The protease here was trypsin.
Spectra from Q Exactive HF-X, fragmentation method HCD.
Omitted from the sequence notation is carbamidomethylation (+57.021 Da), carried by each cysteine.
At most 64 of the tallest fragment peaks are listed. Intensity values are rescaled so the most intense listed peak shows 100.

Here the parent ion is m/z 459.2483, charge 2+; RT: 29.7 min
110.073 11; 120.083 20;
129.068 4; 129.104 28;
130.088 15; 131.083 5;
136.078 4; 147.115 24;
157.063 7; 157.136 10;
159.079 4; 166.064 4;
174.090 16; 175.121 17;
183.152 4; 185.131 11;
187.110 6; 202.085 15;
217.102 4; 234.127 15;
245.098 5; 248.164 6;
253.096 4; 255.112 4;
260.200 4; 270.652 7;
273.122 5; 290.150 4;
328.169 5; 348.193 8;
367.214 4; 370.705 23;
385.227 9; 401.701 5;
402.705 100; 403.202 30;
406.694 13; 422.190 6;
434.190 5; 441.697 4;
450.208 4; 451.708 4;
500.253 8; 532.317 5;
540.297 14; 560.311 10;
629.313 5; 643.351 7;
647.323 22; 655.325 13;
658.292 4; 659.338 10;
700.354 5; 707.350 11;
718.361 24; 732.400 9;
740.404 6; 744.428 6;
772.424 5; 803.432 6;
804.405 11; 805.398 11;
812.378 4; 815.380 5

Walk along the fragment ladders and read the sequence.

The precursor, m/z 459.2483 with charge state 2+, has neutral mass 916.482 Da.

y series, read from the C-terminus, beginning at water plus a proton (19.018):
y1 147.115: +128.097 = K
y2 260.200: +113.085 = L/I
y ion 560.311: +300.111 = possibly H + Y, or N + W
y ion 707.350: +147.039 = M(+15.99)
y ion 804.405: +97.055 = P
Final y -> MH+: 113.08 = L/I

That gives LPM(+15.99)<gap 300.111>LK; these steps do not settle the rest. Mass does not tell L from I, so L stands for either.

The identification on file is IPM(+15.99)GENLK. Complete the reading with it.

300.111: GEN, 300.107 by calculation
Total: 916.469 Da calculated, 916.482 Da from the precursor.

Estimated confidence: 99%
What each peak is:
402.71 → y7 2+
129.10 → y1-H2O
147.12 → y1
370.71 → y7-CH4SO 2+
130.09 → y1-NH3
804.41 → y7
707.35 → y6
560.31 → y5
643.35 → y6-CH4SO
740.40 → y7-CH4SO
658.29 → b6
260.20 → y2
183.15 → a2